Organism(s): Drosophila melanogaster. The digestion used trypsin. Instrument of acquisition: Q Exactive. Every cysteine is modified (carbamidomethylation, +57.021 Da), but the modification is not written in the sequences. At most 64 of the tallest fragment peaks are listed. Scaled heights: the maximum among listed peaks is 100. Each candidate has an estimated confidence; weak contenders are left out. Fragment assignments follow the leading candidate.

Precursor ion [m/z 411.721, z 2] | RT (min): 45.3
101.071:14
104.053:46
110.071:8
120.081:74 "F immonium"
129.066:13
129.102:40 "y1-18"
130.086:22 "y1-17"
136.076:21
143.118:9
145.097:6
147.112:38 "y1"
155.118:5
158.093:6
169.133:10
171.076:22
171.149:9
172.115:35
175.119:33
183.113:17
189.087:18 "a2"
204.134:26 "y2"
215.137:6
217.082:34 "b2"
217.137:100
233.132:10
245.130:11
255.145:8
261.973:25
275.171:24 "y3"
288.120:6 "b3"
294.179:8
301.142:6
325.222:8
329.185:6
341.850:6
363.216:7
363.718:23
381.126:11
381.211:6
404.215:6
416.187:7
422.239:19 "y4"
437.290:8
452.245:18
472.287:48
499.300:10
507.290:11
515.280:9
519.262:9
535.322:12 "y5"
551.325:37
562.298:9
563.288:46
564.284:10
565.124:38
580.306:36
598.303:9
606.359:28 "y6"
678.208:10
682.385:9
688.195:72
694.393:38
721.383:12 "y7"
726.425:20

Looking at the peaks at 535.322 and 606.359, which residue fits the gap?
Here the gap is 71.037, a match for alanine (A) with its residue mass of 71.037.

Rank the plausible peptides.
* TDALFAGK (0.99)

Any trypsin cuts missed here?
Count: 0.